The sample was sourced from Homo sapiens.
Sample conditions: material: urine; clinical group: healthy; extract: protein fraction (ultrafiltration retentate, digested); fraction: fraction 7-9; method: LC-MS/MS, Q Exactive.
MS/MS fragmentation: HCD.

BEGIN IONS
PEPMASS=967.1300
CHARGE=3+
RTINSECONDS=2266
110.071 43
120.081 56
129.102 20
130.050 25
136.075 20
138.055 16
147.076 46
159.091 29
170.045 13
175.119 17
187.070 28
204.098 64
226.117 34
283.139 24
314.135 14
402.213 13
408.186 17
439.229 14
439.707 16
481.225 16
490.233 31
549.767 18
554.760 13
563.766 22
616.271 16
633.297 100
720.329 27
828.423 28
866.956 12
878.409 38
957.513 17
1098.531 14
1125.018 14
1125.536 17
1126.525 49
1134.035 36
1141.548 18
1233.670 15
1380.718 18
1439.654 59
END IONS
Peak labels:
| m/z | ion |
|---|---|
| 633.297 | y6 |
| 204.098 | y2 |
| 1439.654 | b13 |
| 120.081 | imm F |
| 1126.525 | b10 |
| 147.076 | y1 |
| 110.071 | imm H |
| 878.409 | b8 |
| 1134.035 | b20 2+ |
| 226.117 | internal PQ |
| 490.233 | b9 2+ |
| 159.091 | imm W |
| 187.070 | y2-NH3 |
| 720.329 | b13 2+ |
| 130.050 | y1-NH3 |
| 283.139 | internal PQG |
| 563.766 | b10 2+ |
| 1125.536 | y20 2+ |
| 408.186 | y4 |
| 481.225 | b9-H2O 2+ |
| 439.707 | b8 2+ |
| 616.271 | y6-NH3 |
| 314.135 | internal PTD |
| 1098.531 | a10 |
| 554.760 | b10-H2O 2+ |
Top candidate: HGDRSPIDTFPTDPIKESSWPQGFGQ, 90%
Mods: none
Molecular formula: C129H187N35O42
Calculated monoisotopic mass: 2898.3573 Da
Precursor mass error: +3.8 ppm
Cleavages seen: 9 of 25
Species: Homo sapiens